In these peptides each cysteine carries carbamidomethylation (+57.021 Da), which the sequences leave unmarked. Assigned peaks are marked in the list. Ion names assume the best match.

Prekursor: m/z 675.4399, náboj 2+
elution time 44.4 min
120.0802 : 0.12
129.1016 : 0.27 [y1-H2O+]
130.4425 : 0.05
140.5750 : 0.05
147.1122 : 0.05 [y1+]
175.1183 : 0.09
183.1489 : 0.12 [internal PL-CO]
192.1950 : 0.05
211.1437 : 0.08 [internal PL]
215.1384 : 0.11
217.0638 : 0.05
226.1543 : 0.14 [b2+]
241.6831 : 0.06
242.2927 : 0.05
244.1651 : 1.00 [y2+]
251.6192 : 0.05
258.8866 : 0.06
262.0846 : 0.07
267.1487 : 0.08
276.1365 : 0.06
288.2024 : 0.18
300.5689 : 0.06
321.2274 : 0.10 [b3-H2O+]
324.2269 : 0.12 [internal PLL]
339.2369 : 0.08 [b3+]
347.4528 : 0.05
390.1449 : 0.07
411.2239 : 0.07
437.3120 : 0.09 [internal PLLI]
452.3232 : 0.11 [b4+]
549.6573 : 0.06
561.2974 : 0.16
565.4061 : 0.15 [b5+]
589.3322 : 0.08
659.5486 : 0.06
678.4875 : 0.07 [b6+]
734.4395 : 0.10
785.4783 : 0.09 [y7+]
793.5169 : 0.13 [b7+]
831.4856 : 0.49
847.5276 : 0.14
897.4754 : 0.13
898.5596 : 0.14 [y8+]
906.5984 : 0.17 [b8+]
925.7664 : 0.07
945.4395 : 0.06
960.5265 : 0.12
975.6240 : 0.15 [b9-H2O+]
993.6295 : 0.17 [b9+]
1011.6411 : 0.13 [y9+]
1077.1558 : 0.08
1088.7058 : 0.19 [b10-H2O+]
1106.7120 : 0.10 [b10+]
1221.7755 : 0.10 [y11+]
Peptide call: KPLLILDLSIPK - 99%
Modifications: none; Molecular formula: C65H116N14O16; Precursor error: -3.1 ppm; Cleavages seen: 11 of 11; From protein: Glutamyl-tRNA reductase 1 (hemA1, A5FLE3); Residues whose order the peaks leave open: none

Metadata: This sample is of Flavobacterium johnsoniae UW101 origin. The protease used was trypsin. Spectra from Orbitrap Fusion Lumos.